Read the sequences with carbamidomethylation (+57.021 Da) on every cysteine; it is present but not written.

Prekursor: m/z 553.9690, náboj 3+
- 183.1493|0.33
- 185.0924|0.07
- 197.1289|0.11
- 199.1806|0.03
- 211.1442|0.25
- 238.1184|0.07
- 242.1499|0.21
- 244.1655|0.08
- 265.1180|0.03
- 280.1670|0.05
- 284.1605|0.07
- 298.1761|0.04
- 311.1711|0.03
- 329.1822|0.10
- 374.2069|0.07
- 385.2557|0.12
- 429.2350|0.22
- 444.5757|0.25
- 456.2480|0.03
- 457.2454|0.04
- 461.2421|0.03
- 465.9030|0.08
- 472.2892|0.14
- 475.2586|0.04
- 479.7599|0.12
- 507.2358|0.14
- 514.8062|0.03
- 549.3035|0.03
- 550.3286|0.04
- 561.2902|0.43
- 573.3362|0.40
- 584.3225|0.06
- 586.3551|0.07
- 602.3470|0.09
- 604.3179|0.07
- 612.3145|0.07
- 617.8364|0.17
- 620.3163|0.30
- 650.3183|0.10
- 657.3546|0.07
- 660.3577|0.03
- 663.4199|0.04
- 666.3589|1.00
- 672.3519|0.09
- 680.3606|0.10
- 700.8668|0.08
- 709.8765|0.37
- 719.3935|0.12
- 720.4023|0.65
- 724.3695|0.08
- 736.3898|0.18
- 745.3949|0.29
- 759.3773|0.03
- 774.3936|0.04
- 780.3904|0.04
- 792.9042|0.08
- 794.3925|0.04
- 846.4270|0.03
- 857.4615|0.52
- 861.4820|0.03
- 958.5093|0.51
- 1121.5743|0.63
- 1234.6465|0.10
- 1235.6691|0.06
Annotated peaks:
* 385.2557 = y3 +PIR
* 472.2892 = y4 +S
* 573.3362 = y5 +T
* 720.4023 = y6 +F
* 857.4615 = y7 +H
* 429.2350 = y7²⁺
* 958.5093 = y8 +T
* 479.7599 = y8²⁺
* 1121.5743 = y9 +Y
* 561.2902 = y9²⁺
* 617.8364 = y10²⁺ +I
* 666.3589 = y11²⁺ +P
* 709.8765 = y12²⁺ +S
* 745.3949 = y13²⁺ +A
* 242.1499 = b3 +GLA
* 329.1822 = b4 +S
* 657.3546 = y11-H2O²⁺
* 700.8668 = y12-H2O²⁺
* 736.3898 = y13-H2O²⁺
* 311.1711 = b4-H2O
* 183.1493 = int PI-CO
* 185.0924 = int SP
* 211.1442 = int PI
* 265.1180 = int YT
* 280.1670 = int SPI-H2O
* 298.1761 = int SPI
* 374.2069 = int PIY
* 461.2421 = int SPIY
* 475.2586 = int PIYT
* 612.3145 = int PIYTH
* 759.3773 = int PIYTHF
Hits:
* GLASPIYTHFTSPIR | 99%
Modified residues: none
Formula: C77H118N20O21
Precursor mass error: +4.3 ppm
Bonds covered: 11 of 14
Protein match: Exosome complex exonuclease RRP44 (DIS3, Q9Y2L1)
Position in protein: 766-780
Observed mass: 1658.885 Da

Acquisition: In terms of species, the sample is from Homo sapiens. The sample: run type: fraction series; material: cell lysate tryptic digest; method: 2D SCX-RP UHPLC-MS/MS, long gradients; fraction: SCX 100 mM salt step. Frag. method: HCD.